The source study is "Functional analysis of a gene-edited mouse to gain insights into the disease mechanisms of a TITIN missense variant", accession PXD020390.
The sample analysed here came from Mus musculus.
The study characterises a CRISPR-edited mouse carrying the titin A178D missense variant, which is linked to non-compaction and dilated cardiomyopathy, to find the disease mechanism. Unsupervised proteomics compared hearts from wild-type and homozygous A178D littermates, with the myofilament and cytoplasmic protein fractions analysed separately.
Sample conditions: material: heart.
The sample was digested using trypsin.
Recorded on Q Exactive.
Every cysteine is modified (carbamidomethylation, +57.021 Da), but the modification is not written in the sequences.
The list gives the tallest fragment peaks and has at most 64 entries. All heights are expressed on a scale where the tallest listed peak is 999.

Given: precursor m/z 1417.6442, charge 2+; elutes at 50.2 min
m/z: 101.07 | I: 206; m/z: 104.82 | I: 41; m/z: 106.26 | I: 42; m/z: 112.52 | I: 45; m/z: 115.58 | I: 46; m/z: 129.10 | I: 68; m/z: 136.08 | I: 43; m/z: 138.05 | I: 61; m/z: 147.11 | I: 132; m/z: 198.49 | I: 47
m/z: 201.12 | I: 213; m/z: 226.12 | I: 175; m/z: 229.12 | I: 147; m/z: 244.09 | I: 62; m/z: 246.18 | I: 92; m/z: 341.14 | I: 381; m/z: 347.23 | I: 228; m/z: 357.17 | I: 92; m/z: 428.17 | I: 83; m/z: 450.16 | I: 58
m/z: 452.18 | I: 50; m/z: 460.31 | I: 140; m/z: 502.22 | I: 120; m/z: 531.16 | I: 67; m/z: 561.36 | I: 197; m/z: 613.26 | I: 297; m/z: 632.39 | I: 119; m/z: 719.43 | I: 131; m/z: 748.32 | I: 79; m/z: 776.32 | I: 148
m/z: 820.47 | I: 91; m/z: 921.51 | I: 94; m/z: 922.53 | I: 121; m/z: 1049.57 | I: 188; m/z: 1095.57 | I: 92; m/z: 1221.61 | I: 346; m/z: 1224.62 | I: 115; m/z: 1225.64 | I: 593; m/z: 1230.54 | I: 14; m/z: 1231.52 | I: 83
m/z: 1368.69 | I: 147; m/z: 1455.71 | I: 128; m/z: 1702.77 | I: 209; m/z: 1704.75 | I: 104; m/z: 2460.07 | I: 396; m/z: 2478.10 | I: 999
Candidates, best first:
1. DLQPQDSGQYSCSFGDQTTSATLTVK (99%)
PTMs: only the fixed ones
Molecular formula: C118H184N32O47S
Monoisotopic mass: 2833.2712 Da
Share of listed intensity explained: 74%
Organism: Mus musculus
Neutral mass: 2833.274 Da
Residues whose order the peaks leave open: D1-L2, P4-Y10, S11-C12, G15-D16
Interpreted peaks:
147.11: y1
246.18: y2
347.23: y3
460.31: y4
561.36: y5
632.39: y6
719.43: y7
820.47: y8
921.51: y9
1049.57: y10
1221.61: y12
1368.69: y13
1455.71: y14
1702.77: y16
2478.10: y23
229.12: b2
357.17: b3
129.10: y1-H2O
2460.07: y23-H2O
1230.54: y23-H2O^2
201.12: a2
226.12: QP internal
244.09: QD internal
341.14: PQD internal
428.17: PQDS internal
613.26: PQDSGQ internal
101.07: Q immonium
136.08: Y immonium